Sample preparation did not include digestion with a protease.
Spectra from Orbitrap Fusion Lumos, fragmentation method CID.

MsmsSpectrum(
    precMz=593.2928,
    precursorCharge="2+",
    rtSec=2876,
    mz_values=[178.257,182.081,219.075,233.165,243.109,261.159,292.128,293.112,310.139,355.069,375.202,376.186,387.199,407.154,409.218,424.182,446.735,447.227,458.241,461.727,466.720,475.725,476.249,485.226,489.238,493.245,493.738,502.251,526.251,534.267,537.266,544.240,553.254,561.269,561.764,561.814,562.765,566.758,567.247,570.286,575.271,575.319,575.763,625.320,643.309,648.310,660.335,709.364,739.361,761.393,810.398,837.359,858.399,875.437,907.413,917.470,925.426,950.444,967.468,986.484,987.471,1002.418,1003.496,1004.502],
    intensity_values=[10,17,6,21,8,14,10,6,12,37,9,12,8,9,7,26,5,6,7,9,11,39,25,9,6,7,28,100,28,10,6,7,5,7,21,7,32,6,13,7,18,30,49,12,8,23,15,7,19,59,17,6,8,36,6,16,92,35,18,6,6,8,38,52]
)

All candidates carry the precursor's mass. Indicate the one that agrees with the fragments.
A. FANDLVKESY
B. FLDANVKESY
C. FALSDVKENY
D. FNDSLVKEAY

Choice B (FLDANVKESY).

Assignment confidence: 99%
Assignments: y1 182.081 | y4 526.251 | y5 625.320 | y6 739.361 | y7 810.398 | y8 925.426 | b2 261.159 | b3 376.186 | b4 447.227 | b5 561.269 | b6 660.335 | b8 917.470 | b9 1004.502 | y8-H2O 907.413 | b5-NH3 544.240 | b6-NH3 643.309 | b9-H2O 986.484 | b9-NH3 987.471 | a2 233.165
Likely also present: RTEFNLNQY (2+, m/z 592.79): y2 310.139 | b3 387.199 | y3 424.182 | b4 534.267 | y4 537.266 | b5 648.310 | b6 761.393 | b7 875.437 | b8 1003.496